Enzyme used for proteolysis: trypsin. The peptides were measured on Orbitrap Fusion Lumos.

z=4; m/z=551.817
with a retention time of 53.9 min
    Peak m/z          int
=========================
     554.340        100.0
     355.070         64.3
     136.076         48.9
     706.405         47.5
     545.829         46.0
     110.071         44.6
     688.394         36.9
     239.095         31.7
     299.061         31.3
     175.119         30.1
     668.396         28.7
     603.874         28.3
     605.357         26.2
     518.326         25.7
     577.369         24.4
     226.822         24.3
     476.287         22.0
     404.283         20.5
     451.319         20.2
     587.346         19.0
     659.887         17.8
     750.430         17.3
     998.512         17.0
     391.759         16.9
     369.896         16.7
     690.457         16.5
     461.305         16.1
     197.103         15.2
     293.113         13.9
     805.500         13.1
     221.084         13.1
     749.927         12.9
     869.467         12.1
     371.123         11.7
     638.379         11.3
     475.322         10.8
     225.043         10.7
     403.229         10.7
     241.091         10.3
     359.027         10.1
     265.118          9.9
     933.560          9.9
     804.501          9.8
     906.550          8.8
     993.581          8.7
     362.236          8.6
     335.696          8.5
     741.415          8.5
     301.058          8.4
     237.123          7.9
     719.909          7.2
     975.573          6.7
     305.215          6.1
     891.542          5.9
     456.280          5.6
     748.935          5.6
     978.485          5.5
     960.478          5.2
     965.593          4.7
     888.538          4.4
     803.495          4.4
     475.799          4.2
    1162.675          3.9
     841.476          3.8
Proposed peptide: [+304.2071]-VGGSTYQ[+0.9840]VPVEVRPVRR - very strong, 99%
Explained intensity: 55%; Bonds covered: 11 of 16; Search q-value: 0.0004; Neutral mass: 2203.239 Da; Residues the ladder does not order: P9-V10, V12-R16
Identified fragments:
y1 175.12
y6++ 391.76
y7++ 456.28
y9++ 554.34
y9+++ 369.90
y10++ 603.87
y11++ 668.40
y12++ 749.93
b1 404.28
b2 461.31
b3 518.33
b4 605.36
b5 706.41
b6 869.47
b7 998.51
y9-NH3++ 545.83
y11-NH3++ 659.89
y12-NH3++ 741.42
b4-H2O 587.35
b5-H2O 688.39
a6 841.48
internal TY-CO 237.12
internal TY 265.12
internal YQ[+0.9840] 293.11
Imm-Y 136.08
cleaved tag 305.22
y12++ M+1 750.43